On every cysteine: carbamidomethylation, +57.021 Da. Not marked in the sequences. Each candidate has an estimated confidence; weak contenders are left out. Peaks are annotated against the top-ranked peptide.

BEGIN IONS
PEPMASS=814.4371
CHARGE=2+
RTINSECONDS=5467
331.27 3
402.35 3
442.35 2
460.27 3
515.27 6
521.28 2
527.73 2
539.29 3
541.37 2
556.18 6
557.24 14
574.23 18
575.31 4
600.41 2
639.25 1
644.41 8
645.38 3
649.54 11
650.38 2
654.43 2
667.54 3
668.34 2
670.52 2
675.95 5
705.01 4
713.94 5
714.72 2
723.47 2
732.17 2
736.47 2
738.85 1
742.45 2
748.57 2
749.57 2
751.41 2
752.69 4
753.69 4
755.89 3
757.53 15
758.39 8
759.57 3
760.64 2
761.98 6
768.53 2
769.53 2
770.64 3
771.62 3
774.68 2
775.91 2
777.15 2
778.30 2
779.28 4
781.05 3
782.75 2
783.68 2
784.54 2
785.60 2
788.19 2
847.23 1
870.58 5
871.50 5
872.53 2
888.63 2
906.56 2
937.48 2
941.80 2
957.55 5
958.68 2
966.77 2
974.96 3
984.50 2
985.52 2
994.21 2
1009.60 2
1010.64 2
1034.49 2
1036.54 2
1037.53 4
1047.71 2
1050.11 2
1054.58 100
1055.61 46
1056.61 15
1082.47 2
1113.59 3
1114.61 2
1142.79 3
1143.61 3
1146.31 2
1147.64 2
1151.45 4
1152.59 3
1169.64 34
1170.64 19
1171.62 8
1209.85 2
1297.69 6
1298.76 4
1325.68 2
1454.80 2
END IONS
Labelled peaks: 402.35: y3+, 515.27: y4+, 556.18: b5-H2O+, 557.24: b5-NH3+, 574.23: b5+, 575.31: b5+ 13C, 644.41: y5+, 645.38: y5+ 13C, 649.54: y11++, 713.94: y12++, 757.53: y6+ or y13++, 870.58: y7+, 871.50: b8+, 872.53: b8+ 13C, 957.55: y8+, 958.68: y8+ 13C, 1036.54: y9-H2O+, 1037.53: y9-NH3+, 1054.58: y9+, 1055.61: y9+ 13C, 1113.59: b10+, 1114.61: b10+ 13C, 1169.64: y10+, 1170.64: y10+ 13C
Sequence: NSEKDPSLLELVQR
Probability correct: 99%
Mods: none
Elemental formula: C69H118N20O25
Calculated mass: 1626.8577 Da
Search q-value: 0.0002
Species: Drosophila melanogaster
Order not fixed by the main ion series: N1-S2, V12-R14

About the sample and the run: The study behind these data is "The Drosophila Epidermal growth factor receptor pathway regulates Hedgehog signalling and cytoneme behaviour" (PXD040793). The sample comes from Drosophila melanogaster. Conditions of this sample: material: whole larvae; genotype: act-Gal4, Gal80ts > UAS-Ihog-RFP; treatment: RFP-Trap pull-down of Ihog-RFP; time: 18 h transgene expression; extract: RFP-Trap immunoprecipitate. Proteins were digested with trypsin. Which instrument and fragmentation? LTQ Orbitrap Velos and CID. Expect fragment mass errors of up to 0.5 m/z.